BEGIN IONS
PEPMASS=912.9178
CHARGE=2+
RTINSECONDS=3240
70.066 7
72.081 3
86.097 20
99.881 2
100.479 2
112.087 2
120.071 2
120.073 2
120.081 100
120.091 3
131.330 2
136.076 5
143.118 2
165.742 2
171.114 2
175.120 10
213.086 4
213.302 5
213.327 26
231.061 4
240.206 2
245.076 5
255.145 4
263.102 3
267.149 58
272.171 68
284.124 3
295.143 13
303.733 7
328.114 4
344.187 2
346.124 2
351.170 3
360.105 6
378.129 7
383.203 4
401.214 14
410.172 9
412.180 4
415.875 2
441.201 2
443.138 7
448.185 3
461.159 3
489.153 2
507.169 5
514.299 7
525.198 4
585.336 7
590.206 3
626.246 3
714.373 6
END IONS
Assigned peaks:
70.066  Imm-P
86.097  Imm-L/I
112.087  Imm-R-17
120.081  Imm-F
175.120  y1
231.061  int DD
245.076  int DE
255.145  y2-17
263.102  int FD
267.149  a2
272.171  y2
295.143  b2
328.114  int DET-18
346.124  int DET
360.105  int DDE
378.129  int FDD
383.203  y3-18
401.214  y3
410.172  b3
507.169  int FDDE
514.299  y4
525.198  b4
585.336  y5
714.373  y6
What it could be:
* FFDDETINEEALEPR (prob. 0.99)
Formula: C80H117N19O30
Calculated mass: 1823.8214 Da
Share of listed intensity explained: 77%
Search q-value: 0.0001
Taxon: Fructobacillus tropaeoli
Neutral mass: 1823.821 Da
Order taken from the database: E5-E9

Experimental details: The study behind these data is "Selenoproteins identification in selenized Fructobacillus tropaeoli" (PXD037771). Sample from Fructobacillus tropaeoli. Recorded for this sample: strain: CRL 2034; material: cell-free extract; medium: MRSf; time: 24 h growth; extract: size-exclusion chromatography selenium peak fraction, trypsin digest. Protease: trypsin. Spectra were recorded on Q Exactive HF using HCD fragmentation.